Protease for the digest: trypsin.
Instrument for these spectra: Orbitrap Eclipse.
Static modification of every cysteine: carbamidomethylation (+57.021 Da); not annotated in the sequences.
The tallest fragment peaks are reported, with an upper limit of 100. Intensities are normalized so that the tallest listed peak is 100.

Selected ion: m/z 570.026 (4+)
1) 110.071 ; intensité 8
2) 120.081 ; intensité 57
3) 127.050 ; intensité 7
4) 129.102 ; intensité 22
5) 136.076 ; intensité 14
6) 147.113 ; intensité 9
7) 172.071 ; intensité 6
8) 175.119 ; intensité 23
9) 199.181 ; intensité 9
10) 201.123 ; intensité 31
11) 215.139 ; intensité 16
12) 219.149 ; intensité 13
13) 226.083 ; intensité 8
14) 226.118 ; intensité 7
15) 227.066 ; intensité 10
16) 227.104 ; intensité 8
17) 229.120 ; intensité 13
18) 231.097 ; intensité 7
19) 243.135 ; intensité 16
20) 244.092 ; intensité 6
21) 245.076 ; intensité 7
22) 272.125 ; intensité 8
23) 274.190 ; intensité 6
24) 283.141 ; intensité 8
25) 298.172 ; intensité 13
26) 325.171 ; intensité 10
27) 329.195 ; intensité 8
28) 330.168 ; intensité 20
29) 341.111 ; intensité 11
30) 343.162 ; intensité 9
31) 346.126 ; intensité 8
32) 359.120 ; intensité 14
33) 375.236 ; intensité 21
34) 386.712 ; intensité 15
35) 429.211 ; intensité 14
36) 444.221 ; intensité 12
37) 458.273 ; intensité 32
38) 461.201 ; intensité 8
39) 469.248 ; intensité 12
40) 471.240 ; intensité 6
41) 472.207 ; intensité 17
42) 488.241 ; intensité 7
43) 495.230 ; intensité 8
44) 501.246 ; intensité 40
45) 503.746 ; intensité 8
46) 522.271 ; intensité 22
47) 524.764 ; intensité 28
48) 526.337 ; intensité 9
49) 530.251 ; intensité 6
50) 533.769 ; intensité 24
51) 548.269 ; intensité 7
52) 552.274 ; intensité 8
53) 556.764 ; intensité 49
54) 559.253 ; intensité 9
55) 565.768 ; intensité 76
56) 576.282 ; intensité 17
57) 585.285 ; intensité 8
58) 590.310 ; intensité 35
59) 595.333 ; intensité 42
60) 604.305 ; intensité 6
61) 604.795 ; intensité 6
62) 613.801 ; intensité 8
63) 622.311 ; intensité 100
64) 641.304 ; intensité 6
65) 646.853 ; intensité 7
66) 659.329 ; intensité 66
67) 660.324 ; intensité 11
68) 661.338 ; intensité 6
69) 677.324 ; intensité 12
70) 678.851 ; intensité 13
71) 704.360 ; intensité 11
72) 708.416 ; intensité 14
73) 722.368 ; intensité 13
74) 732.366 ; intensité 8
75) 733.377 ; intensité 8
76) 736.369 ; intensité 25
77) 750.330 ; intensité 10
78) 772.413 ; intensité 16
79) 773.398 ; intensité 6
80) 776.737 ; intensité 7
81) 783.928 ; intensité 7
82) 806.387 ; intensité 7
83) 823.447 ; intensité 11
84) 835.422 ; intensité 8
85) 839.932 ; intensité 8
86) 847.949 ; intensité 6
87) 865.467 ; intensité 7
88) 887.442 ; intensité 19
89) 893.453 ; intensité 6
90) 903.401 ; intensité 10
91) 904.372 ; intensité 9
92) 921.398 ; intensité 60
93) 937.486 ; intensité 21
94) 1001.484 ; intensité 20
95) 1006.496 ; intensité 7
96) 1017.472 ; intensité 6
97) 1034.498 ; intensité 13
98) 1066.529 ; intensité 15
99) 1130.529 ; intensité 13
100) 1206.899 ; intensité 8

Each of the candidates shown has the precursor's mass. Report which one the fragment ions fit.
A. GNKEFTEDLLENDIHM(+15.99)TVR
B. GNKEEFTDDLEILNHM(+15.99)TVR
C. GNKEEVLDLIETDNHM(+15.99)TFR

Candidate A.

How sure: firm
Peak labels: imm H 110.071; imm F 120.081; b2 172.071; y1 175.119; internal TV 201.123; internal LE-CO 215.139; internal EN-H2O 226.083; internal ED-H2O 227.066; internal DL 229.120; internal TE 231.097; internal LE 243.135; internal EN 244.092; internal ED 245.076; y2 274.190; b3-NH3 283.141; y5-CH4SO++ 298.172; y5++ 330.168; internal END-H2O 341.111; internal NDI 343.162; internal TED 346.126; internal END 359.120; y3 375.236; y6++ 386.712; b4 429.211; y7++ 444.221; y4-CH4SO 458.273; b8++ 461.201; y8-CH4SO++ 469.248; internal LEND 472.207; y8++ 501.246; y4 522.271; y9-CH4SO++ 533.769; y9-H2O++ 556.764; b5-NH3 559.253; y9++ 565.768; b5 576.282; y10-CH4SO++ 590.310; y5-CH4SO 595.333; y10-NH3++ 613.801; y10++ 622.311; y11-CH4SO++ 646.853; y5 659.329; b6 677.324; y11++ 678.851; y6-CH4SO 708.416; y12++ 736.369; y6 772.413; y7-CH4SO 823.447; y7 887.442; b8-NH3 904.372; b8 921.398; y8-CH4SO 937.486; y8 1001.484; y9-CH4SO 1066.529; y9 1130.529